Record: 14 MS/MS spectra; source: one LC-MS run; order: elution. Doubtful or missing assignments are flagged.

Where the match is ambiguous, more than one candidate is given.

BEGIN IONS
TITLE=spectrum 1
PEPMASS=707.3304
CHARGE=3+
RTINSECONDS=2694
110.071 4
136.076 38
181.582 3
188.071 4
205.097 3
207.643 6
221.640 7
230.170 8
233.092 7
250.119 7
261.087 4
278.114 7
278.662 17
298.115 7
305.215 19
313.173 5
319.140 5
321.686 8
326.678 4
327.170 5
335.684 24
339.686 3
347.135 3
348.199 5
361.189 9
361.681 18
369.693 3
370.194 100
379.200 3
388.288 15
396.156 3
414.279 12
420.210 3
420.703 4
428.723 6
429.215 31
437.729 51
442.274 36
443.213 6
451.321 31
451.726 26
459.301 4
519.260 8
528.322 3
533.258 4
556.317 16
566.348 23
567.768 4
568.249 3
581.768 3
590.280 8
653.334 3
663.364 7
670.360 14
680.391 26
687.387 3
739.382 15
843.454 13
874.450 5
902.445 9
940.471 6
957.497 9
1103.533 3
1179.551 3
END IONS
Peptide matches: {"[TMTpro]-HNNS[Phospho]YYNYNDK[TMTpro]": "99%"}
Explained intensity: 67%
Species: Plasmodium falciparum
Ions assigned:
m/z 110.071: immonium H
m/z 136.076: immonium Y
m/z 221.640: b1++
m/z 250.119: int YN-CO
m/z 278.114: int YN
m/z 278.662: b2++
m/z 305.215: tag ion
m/z 326.678: b3-H2O++
m/z 327.170: b3-NH3++
m/z 335.684: b3++
m/z 370.194: b4-H3PO4++
m/z 414.279: a1
m/z 442.274: b1
m/z 451.321: y1
m/z 451.726: b5-H3PO4++
m/z 528.322: a2
m/z 533.258: b6-H3PO4++
m/z 556.317: b2
m/z 566.348: y2
m/z 590.280: b7-H3PO4++
m/z 653.334: b3-NH3
m/z 663.364: y3-NH3
m/z 670.360: b3
m/z 680.391: y3
m/z 739.382: b4-H3PO4
m/z 843.454: y4
m/z 902.445: b5-H3PO4
m/z 940.471: y5-NH3
m/z 957.497: y5
m/z 1103.533: y6-NH3
m/z 1179.551: b7-H3PO4

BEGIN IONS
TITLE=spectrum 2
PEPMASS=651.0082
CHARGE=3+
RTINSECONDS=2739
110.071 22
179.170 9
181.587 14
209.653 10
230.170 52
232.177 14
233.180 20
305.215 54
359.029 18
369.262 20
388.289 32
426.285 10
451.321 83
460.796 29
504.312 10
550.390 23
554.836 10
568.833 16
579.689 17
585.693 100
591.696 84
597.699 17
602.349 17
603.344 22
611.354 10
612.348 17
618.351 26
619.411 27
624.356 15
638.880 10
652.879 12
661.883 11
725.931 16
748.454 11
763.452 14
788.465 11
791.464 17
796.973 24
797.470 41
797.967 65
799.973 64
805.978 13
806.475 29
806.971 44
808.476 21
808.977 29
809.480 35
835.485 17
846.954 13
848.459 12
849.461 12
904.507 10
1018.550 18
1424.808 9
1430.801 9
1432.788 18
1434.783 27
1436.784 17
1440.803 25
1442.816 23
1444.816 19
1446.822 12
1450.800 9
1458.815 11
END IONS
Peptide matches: {"[TMTpro]-K[TMTpro]NS[Phospho]SES[Phospho]VK[TMTpro]": "99%"}
Explained intensity: 21%
Species: Plasmodium falciparum
Ions assigned:
m/z 305.215: tag ion
m/z 369.262: b1++
m/z 426.285: b2++
m/z 451.321: y1
m/z 460.796: b3-H3PO4++
m/z 504.312: b4-H3PO4++
m/z 550.390: y2
m/z 568.833: b5-H3PO4++
m/z 618.351: parent-H3PO4+++
m/z 619.411: y3-H3PO4
m/z 748.454: y4-H3PO4
m/z 835.485: y5-H3PO4

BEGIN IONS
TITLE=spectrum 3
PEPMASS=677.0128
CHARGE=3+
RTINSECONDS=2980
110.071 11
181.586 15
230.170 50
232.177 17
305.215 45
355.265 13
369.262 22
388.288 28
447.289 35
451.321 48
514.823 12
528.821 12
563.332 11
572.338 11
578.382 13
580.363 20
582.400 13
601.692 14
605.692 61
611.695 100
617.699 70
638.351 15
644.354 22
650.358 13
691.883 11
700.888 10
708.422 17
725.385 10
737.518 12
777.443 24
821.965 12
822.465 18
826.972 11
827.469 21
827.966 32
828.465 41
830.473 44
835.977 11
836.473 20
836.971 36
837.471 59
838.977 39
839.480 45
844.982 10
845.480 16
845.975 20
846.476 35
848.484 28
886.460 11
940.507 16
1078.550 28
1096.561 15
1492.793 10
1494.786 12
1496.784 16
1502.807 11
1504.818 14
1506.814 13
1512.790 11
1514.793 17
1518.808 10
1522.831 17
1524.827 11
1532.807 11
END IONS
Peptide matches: {"[TMTpro]-K[TMTpro]SS[Phospho]YS[Phospho]QEK[TMTpro]": "90%", "[TMTpro]-K[TMTpro]S[Phospho]SYS[Phospho]QEK[TMTpro]": "10%"}
Same sequence; the site is what is uncertain.
Explained intensity: 19%
Species: Plasmodium falciparum
Ions assigned for the leading candidate:
m/z 305.215: tag ion
m/z 369.262: b1++
m/z 447.289: b3-H3PO4++
m/z 451.321: y1
m/z 528.821: b4-H3PO4++
m/z 563.332: y2-NH3
m/z 580.363: y2
m/z 644.354: parent-H3PO4+++
m/z 708.422: y3
m/z 737.518: b1
m/z 777.443: y4-H3PO4
m/z 940.507: y5-H3PO4

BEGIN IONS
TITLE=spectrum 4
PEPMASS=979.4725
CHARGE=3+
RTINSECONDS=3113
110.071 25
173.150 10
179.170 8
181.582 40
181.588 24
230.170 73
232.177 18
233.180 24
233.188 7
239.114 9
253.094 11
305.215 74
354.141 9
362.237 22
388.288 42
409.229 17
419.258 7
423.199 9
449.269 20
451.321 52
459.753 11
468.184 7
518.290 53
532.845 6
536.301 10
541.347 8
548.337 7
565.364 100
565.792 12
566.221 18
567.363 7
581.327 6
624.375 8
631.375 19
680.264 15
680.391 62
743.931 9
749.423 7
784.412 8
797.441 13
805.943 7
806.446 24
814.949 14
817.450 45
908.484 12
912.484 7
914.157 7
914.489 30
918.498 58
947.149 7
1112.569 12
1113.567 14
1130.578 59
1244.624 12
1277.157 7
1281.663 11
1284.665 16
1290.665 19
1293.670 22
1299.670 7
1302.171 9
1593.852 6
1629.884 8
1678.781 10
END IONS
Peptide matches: {"[TMTpro]-GSSIK[TMTpro]S[Phospho]NS[Phospho]YNPDTHDNK[TMTpro]": "45%", "[TMTpro]-GSSIK[TMTpro]S[Phospho]NSY[Phospho]NPDTHDNK[TMTpro]": "25%", "[TMTpro]-GSSIK[TMTpro]SNS[Phospho]Y[Phospho]NPDTHDNK[TMTpro]": "15%", "[TMTpro]-GSS[Phospho]IK[TMTpro]S[Phospho]NSYNPDTHDNK[TMTpro]": "5%"}
Same sequence; the site is what is uncertain.
Species: Plasmodium falciparum
Ions assigned for the leading candidate:
m/z 110.071: immonium H
m/z 239.114: int TH
m/z 253.094: int HD
m/z 305.215: tag ion
m/z 354.141: int DTH
m/z 362.237: b1
m/z 409.229: y4++
m/z 449.269: b2
m/z 451.321: y1
m/z 459.753: y5++
m/z 468.184: int THDN
m/z 518.290: b3-H2O
m/z 536.301: b3
m/z 541.347: b5++
m/z 548.337: y2-NH3
m/z 565.364: y2
m/z 565.792: y7++
m/z 566.221: int PDTHD
m/z 631.375: b4-H2O
m/z 680.264: int PDTHDN
m/z 680.391: y3
m/z 817.450: y4
m/z 918.498: y5
m/z 1112.569: y7-H2O
m/z 1113.567: y7-H2O M+1
m/z 1130.578: y7
m/z 1244.624: y8

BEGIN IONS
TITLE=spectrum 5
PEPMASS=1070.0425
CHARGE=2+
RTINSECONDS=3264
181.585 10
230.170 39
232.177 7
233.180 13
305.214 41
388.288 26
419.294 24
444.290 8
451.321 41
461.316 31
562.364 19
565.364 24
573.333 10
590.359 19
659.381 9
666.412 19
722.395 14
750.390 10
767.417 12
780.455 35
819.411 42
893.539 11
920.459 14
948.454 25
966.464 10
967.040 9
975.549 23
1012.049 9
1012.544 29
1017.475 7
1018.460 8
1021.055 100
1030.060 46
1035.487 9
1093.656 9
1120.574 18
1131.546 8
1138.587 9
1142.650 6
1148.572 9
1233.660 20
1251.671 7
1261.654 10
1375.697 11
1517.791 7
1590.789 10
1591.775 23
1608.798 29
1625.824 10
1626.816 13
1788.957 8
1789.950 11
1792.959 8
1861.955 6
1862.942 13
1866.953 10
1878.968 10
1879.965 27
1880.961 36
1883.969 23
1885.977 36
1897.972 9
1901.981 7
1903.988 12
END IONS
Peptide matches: {"[TMTpro]-REC[Carbamidomethyl]S[Phospho]ESLINTNK[TMTpro]": "65%", "[TMTpro]-REC[Carbamidomethyl]SES[Phospho]LINTNK[TMTpro]": "35%"}
Same sequence; the site is what is uncertain.
Species: Plasmodium falciparum
Ions assigned for the leading candidate:
m/z 305.214: tag ion
m/z 451.321: y1
m/z 461.316: b1
m/z 562.364: a2
m/z 565.364: y2
m/z 573.333: b2-NH3
m/z 590.359: b2
m/z 666.412: y3
m/z 722.395: a3
m/z 750.390: b3
m/z 780.455: y4
m/z 819.411: b4-H3PO4
m/z 893.539: y5
m/z 948.454: b5-H3PO4
m/z 1021.055: parent-H3PO4++
m/z 1035.487: b6-H3PO4
m/z 1093.656: y7
m/z 1148.572: b7-H3PO4
m/z 1261.654: b8-H3PO4
m/z 1375.697: b9-H3PO4
m/z 1590.789: b11-H3PO4

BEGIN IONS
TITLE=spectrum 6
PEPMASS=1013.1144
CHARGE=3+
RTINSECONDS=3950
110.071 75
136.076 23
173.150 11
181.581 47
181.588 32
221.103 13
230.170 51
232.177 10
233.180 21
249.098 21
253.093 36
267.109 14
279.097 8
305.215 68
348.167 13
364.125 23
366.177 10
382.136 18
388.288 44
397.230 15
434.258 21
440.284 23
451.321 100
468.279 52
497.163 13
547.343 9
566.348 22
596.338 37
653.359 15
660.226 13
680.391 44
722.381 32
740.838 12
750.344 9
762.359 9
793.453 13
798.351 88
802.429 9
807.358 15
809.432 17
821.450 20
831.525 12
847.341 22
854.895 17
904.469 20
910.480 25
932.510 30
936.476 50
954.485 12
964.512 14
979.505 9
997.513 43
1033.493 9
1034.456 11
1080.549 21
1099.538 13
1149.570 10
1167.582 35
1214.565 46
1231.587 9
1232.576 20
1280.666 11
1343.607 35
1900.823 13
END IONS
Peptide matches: {"[TMTpro]-YQGS[Phospho]VDYDEHDISM[Oxidation]STENDK[TMTpro]": "99%"}
Explained intensity: 69%
Species: Plasmodium falciparum
Ions assigned:
m/z 110.071: immonium H
m/z 136.076: immonium Y
m/z 249.098: int EH-H2O
m/z 253.093: int HD
m/z 267.109: int EH
m/z 279.097: int DY
m/z 305.215: tag ion
m/z 364.125: int DEH-H2O
m/z 366.177: int HDI
m/z 382.136: int DEH
m/z 440.284: a1
m/z 451.321: y1
m/z 468.279: b1
m/z 497.163: int DEHD
m/z 566.348: y2
m/z 596.338: b2
m/z 653.359: b3
m/z 680.391: y3
m/z 722.381: b4-H3PO4
m/z 740.838: b10-H3PO4++
m/z 798.351: b11-H3PO4++
m/z 809.432: y4
m/z 821.450: b5-H3PO4
m/z 847.341: b11++
m/z 854.895: b12-H3PO4++
m/z 910.480: y5
m/z 936.476: b6-H3PO4
m/z 979.505: y6-H2O
m/z 997.513: y6
m/z 1034.456: b6
m/z 1080.549: y7-CH4SO
m/z 1099.538: b7-H3PO4
m/z 1167.582: y8-CH4SO
m/z 1214.565: b8-H3PO4
m/z 1231.587: y8
m/z 1280.666: y9-CH4SO
m/z 1343.607: b9-H3PO4

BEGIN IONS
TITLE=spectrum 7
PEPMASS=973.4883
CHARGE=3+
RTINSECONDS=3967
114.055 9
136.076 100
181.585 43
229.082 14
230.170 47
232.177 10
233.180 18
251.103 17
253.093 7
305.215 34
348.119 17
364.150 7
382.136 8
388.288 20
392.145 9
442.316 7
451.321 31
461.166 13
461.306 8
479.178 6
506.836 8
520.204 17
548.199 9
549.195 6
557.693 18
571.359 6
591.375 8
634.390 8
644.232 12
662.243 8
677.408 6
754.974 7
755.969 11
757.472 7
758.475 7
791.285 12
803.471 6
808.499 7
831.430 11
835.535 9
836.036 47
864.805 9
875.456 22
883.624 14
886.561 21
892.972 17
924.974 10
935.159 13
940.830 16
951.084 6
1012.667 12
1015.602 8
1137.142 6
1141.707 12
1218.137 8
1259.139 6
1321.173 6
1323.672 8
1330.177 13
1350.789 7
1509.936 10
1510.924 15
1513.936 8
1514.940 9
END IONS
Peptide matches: {"[Acetyl]-ADYSS[Phospho]NEEETPK[TMTpro]EEK[TMTpro]K[TMTpro]": "75%", "[Acetyl]-ADYS[Phospho]SNEEETPK[TMTpro]EEK[TMTpro]K[TMTpro]": "20%"}
Same sequence; the site is what is uncertain.
Species: Plasmodium falciparum
Ions assigned for the leading candidate:
m/z 114.055: b1
m/z 136.076: immonium Y
m/z 229.082: b2
m/z 251.103: int YS
m/z 305.215: tag ion
m/z 364.150: a3
m/z 392.145: b3
m/z 442.316: y2++
m/z 451.321: y1
m/z 461.166: b4-H2O
m/z 479.178: b4
m/z 506.836: y3++
m/z 548.199: b5-H3PO4
m/z 571.359: y4++
m/z 662.243: b6-H3PO4
m/z 791.285: b7-H3PO4
m/z 836.036: y6++
m/z 883.624: y2
m/z 886.561: y7++
m/z 940.830: parent-H3PO4+++
m/z 951.084: y8++
m/z 1012.667: y3
m/z 1015.602: y9++
m/z 1137.142: y11++
m/z 1141.707: y4

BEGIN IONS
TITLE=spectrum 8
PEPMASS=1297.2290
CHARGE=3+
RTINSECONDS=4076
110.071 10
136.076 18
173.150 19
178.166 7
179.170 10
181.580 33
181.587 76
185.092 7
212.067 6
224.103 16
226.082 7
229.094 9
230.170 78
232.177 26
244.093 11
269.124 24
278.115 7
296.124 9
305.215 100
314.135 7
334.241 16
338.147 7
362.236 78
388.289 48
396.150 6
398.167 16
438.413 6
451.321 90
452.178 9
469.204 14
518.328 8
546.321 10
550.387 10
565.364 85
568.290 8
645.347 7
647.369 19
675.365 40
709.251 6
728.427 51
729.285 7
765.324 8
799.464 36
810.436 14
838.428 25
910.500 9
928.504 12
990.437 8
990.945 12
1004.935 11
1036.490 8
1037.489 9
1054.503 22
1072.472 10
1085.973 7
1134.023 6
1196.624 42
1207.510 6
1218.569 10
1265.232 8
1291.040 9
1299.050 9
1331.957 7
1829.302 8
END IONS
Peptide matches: {"[TMTpro]-GPSEYSEYNRNNMC[Carbamidomethyl]YENNS[Phospho]PGNEAYNK[TMTpro]": "85%", "something else": "15%"}
Explained intensity: 61%
Species: Plasmodium falciparum
Ions assigned:
m/z 136.076: immonium Y
m/z 185.092: int PS
m/z 226.082: int EN-H2O
m/z 229.094: int NN
m/z 244.093: int EN
m/z 269.124: int PGN
m/z 278.115: int YN
m/z 296.124: int PSE-H2O
m/z 305.215: tag ion
m/z 314.135: int PSE
m/z 334.241: a1
m/z 362.236: b1
m/z 398.167: int PGNE
m/z 451.321: y1
m/z 469.204: int PGNEA
m/z 518.328: a3
m/z 546.321: b3
m/z 565.364: y2
m/z 647.369: a4
m/z 675.365: b4
m/z 728.427: y3
m/z 799.464: y4
m/z 810.436: a5
m/z 838.428: b5
m/z 910.500: y5-H2O
m/z 928.504: y5
m/z 1036.490: b7-H2O
m/z 1037.489: b7-H2O M+1
m/z 1054.503: b7
m/z 1196.624: y8

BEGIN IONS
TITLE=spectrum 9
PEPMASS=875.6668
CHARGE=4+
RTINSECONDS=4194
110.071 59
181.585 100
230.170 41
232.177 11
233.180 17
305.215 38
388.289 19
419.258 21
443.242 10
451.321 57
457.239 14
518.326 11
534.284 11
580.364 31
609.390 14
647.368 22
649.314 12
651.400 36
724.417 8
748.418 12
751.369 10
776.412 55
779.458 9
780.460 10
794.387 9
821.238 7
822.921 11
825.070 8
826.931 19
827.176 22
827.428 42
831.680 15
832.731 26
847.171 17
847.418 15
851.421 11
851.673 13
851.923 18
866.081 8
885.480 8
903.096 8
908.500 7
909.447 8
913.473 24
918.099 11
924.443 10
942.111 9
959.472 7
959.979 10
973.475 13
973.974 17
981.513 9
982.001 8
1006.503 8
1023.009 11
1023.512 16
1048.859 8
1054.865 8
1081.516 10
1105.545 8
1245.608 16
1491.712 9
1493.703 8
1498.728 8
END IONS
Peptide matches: {"[TMTpro]-NVEEHPYEC[Carbamidomethyl]VREVVHS[Phospho]ENEQAEK[TMTpro]": "99%"}
Explained intensity: 42%
Species: Plasmodium falciparum
Ions assigned:
m/z 110.071: immonium H
m/z 305.215: tag ion
m/z 419.258: b1
m/z 451.321: y1
m/z 457.239: b5++
m/z 518.326: b2
m/z 580.364: y2
m/z 647.368: b3
m/z 649.314: b13+++
m/z 651.400: y3
m/z 748.418: a4
m/z 776.412: b4
m/z 779.458: y4
m/z 885.480: a5
m/z 908.500: y5
m/z 913.473: b5
m/z 973.475: b13++
m/z 973.974: b13++ M+1
m/z 1023.009: b14++
m/z 1023.512: b14++ M+1

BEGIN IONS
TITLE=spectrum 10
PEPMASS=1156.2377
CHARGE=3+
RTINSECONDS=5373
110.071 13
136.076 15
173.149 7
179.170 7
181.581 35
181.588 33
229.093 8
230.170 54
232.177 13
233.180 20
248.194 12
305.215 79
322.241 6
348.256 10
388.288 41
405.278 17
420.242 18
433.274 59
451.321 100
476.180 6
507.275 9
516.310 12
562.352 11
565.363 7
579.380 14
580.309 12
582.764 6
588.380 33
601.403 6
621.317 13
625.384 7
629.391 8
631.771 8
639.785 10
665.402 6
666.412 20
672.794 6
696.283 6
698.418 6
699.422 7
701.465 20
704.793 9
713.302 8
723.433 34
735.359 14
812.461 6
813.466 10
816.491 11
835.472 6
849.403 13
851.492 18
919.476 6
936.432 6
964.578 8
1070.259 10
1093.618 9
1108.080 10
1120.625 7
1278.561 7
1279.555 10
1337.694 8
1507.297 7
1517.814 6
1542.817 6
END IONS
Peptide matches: {"[TMTpro]-QM[Oxidation]LS[Phospho]NS[Phospho]SLK[TMTpro]LNEEDELQGSQK[TMTpro]": "45%", "[TMTpro]-QM[Oxidation]LS[Phospho]NSS[Phospho]LK[TMTpro]LNEEDELQGSQK[TMTpro]": "40%", "[TMTpro]-QM[Oxidation]LSNS[Phospho]S[Phospho]LK[TMTpro]LNEEDELQGSQK[TMTpro]": "10%"}
Same sequence; the site is what is uncertain.
Species: Plasmodium falciparum
Ions assigned for the leading candidate:
m/z 305.215: tag ion
m/z 405.278: a1
m/z 433.274: b1
m/z 451.321: y1
m/z 516.310: b2-CH4SO
m/z 562.352: y2-NH3
m/z 579.380: y2
m/z 580.309: b2
m/z 629.391: b3-CH4SO
m/z 665.402: a3
m/z 666.412: y3
m/z 723.433: y4
m/z 851.492: y5
m/z 964.578: y6
m/z 1093.618: y7
m/z 1337.694: y9

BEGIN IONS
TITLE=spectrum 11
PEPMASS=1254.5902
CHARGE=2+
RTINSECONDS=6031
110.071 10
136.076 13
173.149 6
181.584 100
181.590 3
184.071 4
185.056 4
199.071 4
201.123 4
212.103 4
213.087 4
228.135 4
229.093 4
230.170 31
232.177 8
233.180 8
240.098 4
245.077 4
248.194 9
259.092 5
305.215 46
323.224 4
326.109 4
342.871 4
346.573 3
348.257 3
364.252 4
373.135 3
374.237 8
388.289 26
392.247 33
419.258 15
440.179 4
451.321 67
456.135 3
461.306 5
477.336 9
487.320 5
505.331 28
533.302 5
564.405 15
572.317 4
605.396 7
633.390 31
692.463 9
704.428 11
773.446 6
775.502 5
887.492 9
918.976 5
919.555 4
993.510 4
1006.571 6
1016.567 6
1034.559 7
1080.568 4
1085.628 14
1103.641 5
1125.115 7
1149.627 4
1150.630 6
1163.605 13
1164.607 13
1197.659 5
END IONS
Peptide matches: {"[TMTpro]-SIQAS[Phospho]NFEPSGS[Phospho]M[Oxidation]QLK[TMTpro]": "50%", "[TMTpro]-SIQAS[Phospho]NFEPS[Phospho]GSM[Oxidation]QLK[TMTpro]": "45%"}
Same sequence; the site is what is uncertain.
Species: Plasmodium falciparum
Ions assigned for the leading candidate:
m/z 305.215: tag ion
m/z 364.252: a1
m/z 392.247: b1
m/z 451.321: y1
m/z 477.336: a2
m/z 487.320: b2-H2O
m/z 505.331: b2
m/z 564.405: y2
m/z 605.396: a3
m/z 633.390: b3
m/z 692.463: y3
m/z 704.428: b4
m/z 773.446: b5-H3PO4
m/z 775.502: y4-CH4SO
m/z 887.492: b6-H3PO4
m/z 1034.559: b7-H3PO4
m/z 1149.627: y8-H3PO4
m/z 1150.630: y8-H3PO4 M+1
m/z 1163.605: b8-H3PO4
m/z 1164.607: b8-H3PO4 M+1

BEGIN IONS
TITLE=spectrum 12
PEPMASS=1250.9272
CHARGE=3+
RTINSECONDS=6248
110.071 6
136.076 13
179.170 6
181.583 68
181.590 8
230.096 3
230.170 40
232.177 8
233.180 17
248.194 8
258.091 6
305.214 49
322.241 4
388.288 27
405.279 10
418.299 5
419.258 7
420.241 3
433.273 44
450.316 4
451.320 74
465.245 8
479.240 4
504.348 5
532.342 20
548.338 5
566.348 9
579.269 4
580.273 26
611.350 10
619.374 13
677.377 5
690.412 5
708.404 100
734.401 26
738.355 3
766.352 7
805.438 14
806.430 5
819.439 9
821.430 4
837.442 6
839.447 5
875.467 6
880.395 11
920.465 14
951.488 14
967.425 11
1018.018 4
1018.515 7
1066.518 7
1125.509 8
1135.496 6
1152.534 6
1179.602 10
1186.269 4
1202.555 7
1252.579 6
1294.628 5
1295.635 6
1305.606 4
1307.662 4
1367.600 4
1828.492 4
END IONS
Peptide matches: {"[TMTpro]-QVSADDK[TMTpro]DVS[Phospho]NS[Phospho]SELLDLDNEPC[Carbamidomethyl]K[TMTpro]": "45%", "[TMTpro]-QVSADDK[TMTpro]DVS[Phospho]NSS[Phospho]ELLDLDNEPC[Carbamidomethyl]K[TMTpro]": "45%", "[TMTpro]-QVSADDK[TMTpro]DVSNS[Phospho]S[Phospho]ELLDLDNEPC[Carbamidomethyl]K[TMTpro]": "5%"}
Same sequence; the site is what is uncertain.
Species: Plasmodium falciparum
Ions assigned for the leading candidate:
m/z 230.096: int PC[Carbamidomethyl]-CO
m/z 258.091: int PC[Carbamidomethyl]
m/z 305.214: tag ion
m/z 405.279: a1
m/z 433.273: b1
m/z 451.320: y1
m/z 504.348: a2
m/z 532.342: b2
m/z 548.338: int DK[TMTpro]
m/z 611.350: y2
m/z 619.374: b3
m/z 690.412: b4
m/z 708.404: y3
m/z 734.401: b8++
m/z 805.438: b5
m/z 819.439: y4-H2O
m/z 837.442: y4
m/z 875.467: b11-H3PO4++
m/z 920.465: b6
m/z 951.488: y5
m/z 1066.518: y6
m/z 1179.602: y7
m/z 1294.628: y8
m/z 1295.635: y8 M+1

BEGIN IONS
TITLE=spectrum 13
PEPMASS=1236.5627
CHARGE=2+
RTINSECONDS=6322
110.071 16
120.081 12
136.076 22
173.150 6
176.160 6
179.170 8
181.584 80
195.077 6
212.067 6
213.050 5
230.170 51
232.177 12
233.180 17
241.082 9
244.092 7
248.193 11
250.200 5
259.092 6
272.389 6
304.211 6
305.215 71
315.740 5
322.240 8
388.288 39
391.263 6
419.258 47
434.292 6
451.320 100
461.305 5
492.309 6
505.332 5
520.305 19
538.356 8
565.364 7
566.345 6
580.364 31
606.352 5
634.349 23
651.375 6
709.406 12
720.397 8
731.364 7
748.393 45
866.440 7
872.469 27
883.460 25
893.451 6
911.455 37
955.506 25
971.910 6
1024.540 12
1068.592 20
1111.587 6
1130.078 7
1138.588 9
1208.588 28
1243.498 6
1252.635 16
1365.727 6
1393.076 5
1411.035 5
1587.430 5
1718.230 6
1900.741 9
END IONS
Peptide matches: {"[TMTpro]-NTNNYLS[Phospho]DIT[Phospho]YEEK[TMTpro]": "99%"}
Explained intensity: 58%
Species: Plasmodium falciparum
Ions assigned:
m/z 136.076: immonium Y
m/z 241.082: int EE-H2O
m/z 259.092: int EE
m/z 305.215: tag ion
m/z 391.263: a1
m/z 419.258: b1
m/z 434.292: y1-NH3
m/z 451.320: y1
m/z 492.309: a2
m/z 520.305: b2
m/z 580.364: y2
m/z 606.352: a3
m/z 634.349: b3
m/z 709.406: y3
m/z 720.397: a4
m/z 731.364: b4-NH3
m/z 748.393: b4
m/z 872.469: y4
m/z 883.460: a5
m/z 893.451: b5-H2O
m/z 911.455: b5
m/z 955.506: y5-H3PO4
m/z 1024.540: b6
m/z 1068.592: y6-H3PO4
m/z 1208.588: b8-H3PO4

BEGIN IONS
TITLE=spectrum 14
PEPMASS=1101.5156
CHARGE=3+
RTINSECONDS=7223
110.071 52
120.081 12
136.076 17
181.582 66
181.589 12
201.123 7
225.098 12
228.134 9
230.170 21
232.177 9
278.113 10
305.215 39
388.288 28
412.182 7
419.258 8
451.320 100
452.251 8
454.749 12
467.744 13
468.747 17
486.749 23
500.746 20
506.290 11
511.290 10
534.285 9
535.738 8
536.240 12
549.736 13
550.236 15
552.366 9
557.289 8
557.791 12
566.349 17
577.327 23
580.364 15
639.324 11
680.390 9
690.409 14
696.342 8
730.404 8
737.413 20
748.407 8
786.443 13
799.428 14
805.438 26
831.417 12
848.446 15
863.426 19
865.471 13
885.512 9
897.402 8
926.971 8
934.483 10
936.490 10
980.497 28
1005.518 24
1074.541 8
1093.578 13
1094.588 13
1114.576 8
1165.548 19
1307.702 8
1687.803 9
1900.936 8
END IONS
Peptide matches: {"[TMTpro]-M[Oxidation]NS[Phospho]IDHIYNIDS[Phospho]LNVIDQGNDK[TMTpro]": "50%", "[TMTpro]-M[Oxidation]NS[Phospho]IDHIY[Phospho]NIDSLNVIDQGNDK[TMTpro]": "50%"}
Same sequence; the site is what is uncertain.
Species: Plasmodium falciparum
Ions assigned for the leading candidate:
m/z 110.071: immonium H
m/z 136.076: immonium Y
m/z 305.215: tag ion
m/z 451.320: y1
m/z 452.251: b1
m/z 500.746: b6-H3PO4++
m/z 549.736: b6++
m/z 550.236: b6++ M+1
m/z 557.289: b7-H3PO4++
m/z 566.349: y2
m/z 680.390: y3
m/z 737.413: y4
m/z 848.446: y5-NH3
m/z 863.426: b5-H3PO4
m/z 865.471: y5
m/z 897.402: b5-CH4SO
m/z 980.497: y6
m/z 1093.578: y7
m/z 1094.588: y7 M+1

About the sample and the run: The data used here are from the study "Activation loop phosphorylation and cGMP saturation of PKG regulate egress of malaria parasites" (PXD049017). Organism of origin: Plasmodium falciparum 3D7. Sample details: strain: 3D7; material: schizonts; treatment: compound 2 for 2 h then washout for 15 min; extract: phosphopeptides (SMOAC TiO2 and Fe-NTA), high pH reversed-phase fraction; tmt mix: PKG-GFP control, pkg T695A and pkg T695E lines (rapamycin treated), 3 biological x 2 technical replicates; fraction: 4. Protease used: trypsin. Measured on Orbitrap Eclipse (HCD).